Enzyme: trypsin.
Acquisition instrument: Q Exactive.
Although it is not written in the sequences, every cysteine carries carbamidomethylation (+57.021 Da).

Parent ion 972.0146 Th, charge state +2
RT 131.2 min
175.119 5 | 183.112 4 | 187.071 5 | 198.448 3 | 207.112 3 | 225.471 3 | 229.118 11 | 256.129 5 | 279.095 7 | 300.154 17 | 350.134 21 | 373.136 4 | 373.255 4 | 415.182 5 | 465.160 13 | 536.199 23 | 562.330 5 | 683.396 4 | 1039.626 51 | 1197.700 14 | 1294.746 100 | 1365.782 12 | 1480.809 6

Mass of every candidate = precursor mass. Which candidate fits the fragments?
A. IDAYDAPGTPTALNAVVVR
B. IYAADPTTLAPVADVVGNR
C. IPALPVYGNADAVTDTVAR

Choice A (IDAYDAPGTPTALNAVVVR). How many b and y ions does each candidate match? 10 for A, 1 for B and 1 for C.

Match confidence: firm
Fragment ions: [(175.119, "y1"), (187.071, "int DA"), (229.118, "b2"), (256.129, "int PGT"), (279.095, "int YD"), (300.154, "b3"), (350.134, "int DAY"), (373.255, "y3"), (465.160, "int DAYD"), (562.330, "y11-NH3++"), (683.396, "y14++"), (1039.626, "y10"), (1197.700, "y12"), (1294.746, "y13"), (1365.782, "y14"), (1480.809, "y15")]